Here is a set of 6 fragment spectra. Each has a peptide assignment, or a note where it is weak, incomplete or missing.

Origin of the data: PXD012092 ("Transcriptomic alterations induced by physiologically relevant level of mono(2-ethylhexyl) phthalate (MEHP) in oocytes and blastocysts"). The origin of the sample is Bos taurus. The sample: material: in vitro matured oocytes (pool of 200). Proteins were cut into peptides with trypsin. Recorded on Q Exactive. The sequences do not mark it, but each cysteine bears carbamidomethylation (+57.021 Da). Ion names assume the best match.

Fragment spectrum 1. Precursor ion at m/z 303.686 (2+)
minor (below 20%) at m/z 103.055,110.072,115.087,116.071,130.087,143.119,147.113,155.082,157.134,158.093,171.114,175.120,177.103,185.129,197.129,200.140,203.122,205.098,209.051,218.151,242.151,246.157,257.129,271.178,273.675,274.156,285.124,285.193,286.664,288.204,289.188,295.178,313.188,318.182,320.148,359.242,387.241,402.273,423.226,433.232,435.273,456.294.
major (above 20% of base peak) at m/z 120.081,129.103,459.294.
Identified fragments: no ion series assigned
ID: unassigned

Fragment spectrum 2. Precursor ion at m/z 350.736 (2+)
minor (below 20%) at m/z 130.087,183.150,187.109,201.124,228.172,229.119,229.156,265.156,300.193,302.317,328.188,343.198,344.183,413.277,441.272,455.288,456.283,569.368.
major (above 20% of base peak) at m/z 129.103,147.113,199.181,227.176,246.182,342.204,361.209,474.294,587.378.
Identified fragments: no ion series assigned
ID: not identified

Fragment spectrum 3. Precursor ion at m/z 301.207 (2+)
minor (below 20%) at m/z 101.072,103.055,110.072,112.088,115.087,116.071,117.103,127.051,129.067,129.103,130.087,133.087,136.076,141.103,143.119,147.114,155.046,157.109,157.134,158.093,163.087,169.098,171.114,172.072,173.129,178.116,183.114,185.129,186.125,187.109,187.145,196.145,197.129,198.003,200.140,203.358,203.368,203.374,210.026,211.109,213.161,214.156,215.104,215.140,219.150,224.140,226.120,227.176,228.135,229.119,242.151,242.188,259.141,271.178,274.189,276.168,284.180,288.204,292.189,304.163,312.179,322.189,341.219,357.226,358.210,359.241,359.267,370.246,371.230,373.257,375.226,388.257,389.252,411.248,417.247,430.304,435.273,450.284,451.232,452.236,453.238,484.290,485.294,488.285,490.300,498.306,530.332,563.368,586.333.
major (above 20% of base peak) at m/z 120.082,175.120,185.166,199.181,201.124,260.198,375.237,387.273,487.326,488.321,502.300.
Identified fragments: no ion series assigned
ID: no confident match

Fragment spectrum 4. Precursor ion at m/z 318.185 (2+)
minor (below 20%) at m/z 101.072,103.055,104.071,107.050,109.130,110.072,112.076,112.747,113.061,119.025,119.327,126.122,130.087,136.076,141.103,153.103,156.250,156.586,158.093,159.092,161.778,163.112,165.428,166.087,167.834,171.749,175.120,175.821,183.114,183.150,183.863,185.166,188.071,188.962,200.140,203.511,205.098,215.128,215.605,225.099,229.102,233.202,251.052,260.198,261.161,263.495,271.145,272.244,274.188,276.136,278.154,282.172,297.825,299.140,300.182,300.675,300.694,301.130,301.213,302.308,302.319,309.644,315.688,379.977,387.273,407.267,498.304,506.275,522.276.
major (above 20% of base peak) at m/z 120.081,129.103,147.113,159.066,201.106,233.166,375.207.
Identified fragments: no ion series assigned
ID: no confident match

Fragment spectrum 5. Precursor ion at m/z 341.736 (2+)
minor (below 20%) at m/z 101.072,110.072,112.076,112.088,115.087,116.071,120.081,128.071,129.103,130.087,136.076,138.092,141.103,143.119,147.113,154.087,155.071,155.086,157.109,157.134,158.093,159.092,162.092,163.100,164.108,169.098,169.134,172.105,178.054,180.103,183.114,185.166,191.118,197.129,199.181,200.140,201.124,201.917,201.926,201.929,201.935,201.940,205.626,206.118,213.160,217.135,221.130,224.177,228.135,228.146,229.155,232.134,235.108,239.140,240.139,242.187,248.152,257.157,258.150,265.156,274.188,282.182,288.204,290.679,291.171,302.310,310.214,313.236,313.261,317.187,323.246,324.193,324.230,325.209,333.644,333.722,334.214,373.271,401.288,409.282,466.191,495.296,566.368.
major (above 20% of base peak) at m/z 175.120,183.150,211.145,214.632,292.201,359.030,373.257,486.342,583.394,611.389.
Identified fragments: no ion series assigned
ID: no peptide assigned

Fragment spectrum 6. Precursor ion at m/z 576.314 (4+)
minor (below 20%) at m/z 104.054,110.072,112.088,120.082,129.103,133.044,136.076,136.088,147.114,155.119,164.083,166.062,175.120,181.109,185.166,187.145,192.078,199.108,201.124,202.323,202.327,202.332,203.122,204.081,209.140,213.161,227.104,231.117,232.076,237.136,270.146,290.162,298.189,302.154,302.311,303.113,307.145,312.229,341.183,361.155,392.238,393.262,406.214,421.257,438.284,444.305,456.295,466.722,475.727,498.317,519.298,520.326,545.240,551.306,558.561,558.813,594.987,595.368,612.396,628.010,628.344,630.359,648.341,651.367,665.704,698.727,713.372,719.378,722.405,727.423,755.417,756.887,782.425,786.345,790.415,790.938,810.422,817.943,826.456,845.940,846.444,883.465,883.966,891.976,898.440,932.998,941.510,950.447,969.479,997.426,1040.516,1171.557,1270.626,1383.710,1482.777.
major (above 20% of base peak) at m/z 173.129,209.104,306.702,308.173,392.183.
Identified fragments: no ion series assigned
ID: no reliable match